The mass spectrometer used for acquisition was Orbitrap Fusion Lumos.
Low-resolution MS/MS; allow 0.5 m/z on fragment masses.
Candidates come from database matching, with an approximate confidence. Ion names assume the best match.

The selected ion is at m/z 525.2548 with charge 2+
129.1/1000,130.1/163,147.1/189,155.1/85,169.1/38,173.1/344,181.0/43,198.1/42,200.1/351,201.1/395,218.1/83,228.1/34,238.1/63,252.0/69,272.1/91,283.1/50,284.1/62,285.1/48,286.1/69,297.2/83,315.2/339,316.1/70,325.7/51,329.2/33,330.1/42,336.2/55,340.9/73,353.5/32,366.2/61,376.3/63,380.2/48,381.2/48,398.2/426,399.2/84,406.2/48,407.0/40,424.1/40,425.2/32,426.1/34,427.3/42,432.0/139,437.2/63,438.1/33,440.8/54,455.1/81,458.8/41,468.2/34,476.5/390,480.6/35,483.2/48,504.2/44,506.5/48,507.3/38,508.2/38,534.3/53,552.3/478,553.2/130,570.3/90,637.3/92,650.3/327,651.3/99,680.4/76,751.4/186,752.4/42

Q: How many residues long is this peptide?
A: Number of residues: 10.

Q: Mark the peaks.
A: 147.1 -> y(1)+, 218.1 -> y(2)+, 315.2 -> y(3)+, 553.2 -> y(5)+, 650.3 -> y(6)+, 201.1 -> b(2)+, 272.1 -> b(3)+, 129.1 -> y(1)-H2O+, 200.1 -> y(2)-H2O+, 297.2 -> y(3)-H2O+, 398.2 -> y(4)-H3PO4+, 552.3 -> y(6)-H3PO4+, 680.4 -> y(7)-H3PO4+, 751.4 -> y(8)-H3PO4+, 637.3 -> b(7)-H3PO4+, 173.1 -> a(2)+, 476.5 -> precursor-H3PO4++, 399.2 -> y(4)-H3PO4+ isotope, 651.3 -> y(6)+ isotope, 752.4 -> y(8)-H3PO4+ isotope

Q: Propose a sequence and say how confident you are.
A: AEAKPGT[+79.9663]PAK (high, 99%)

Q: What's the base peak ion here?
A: It is y(1)-H2O+ at m/z 129.1: the last residue (K), charge 1+ after loss of water.

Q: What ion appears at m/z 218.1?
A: The peak at m/z 218.1 belongs to y(2)+, i.e. the last 2 residues (AK), charge 1+.